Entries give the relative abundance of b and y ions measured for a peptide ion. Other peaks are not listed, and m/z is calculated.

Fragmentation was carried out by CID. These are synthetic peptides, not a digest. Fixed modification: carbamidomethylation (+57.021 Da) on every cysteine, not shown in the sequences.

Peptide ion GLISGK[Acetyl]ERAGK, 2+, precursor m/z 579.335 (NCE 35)
171.113 <2> b(2)
204.134 <4> y(2)
275.171 <6> y(3)
284.197 <10> b(3)
365.714 <1> y(6)(2+)
371.229 <8> b(4)
394.225 <7> y(7)(2+)
428.250 <6> b(5)
431.272 <19> y(4)
437.741 <63> y(8)(2+)
494.283 <95> y(9)(2+)
506.283 <1> b(10)(2+)
550.825 <9> y(10)(2+)
560.315 <18> y(5)
598.356 <2> b(6)
727.398 <7> b(7)
730.421 <10> y(6)
787.442 <52> y(7)
874.474 <100> y(8)
883.500 <11> b(8)
954.537 <9> b(9)
987.558 <11> y(9)
1011.558 <10> b(10)

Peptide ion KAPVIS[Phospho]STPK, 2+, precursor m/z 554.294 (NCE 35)
200.139 <36> b(2)
244.166 <34> y(2)
300.125 <2> y(5)(2+)
345.213 <7> y(3)
382.191 <4> b(7)(2+)
396.261 <22> b(4)
406.202 <78> y(7)(2+)
432.245 <18> y(4)
432.715 <12> b(8)(2+)
454.728 <48> y(8)(2+)
481.241 <12> b(9)(2+)
490.247 <33> y(9)(2+)
509.345 <25> b(5)
599.244 <19> y(5)
676.343 <6> b(6)
712.328 <9> y(6)
763.375 <6> b(7)
811.396 <26> y(7)
864.423 <27> b(8)
908.449 <100> y(8)
961.475 <10> b(9)
979.486 <29> y(9)

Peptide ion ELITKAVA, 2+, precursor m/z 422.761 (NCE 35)
189.123 <21> y(2)
243.134 <26> b(2)
260.160 <10> y(3)
301.697 <38> y(6)(2+)
356.218 <8> b(3)
378.237 <49> b(7)(2+)
388.255 <59> y(4)
489.303 <100> y(5)
602.387 <56> y(6)
656.398 <3> b(6)
755.466 <18> b(7)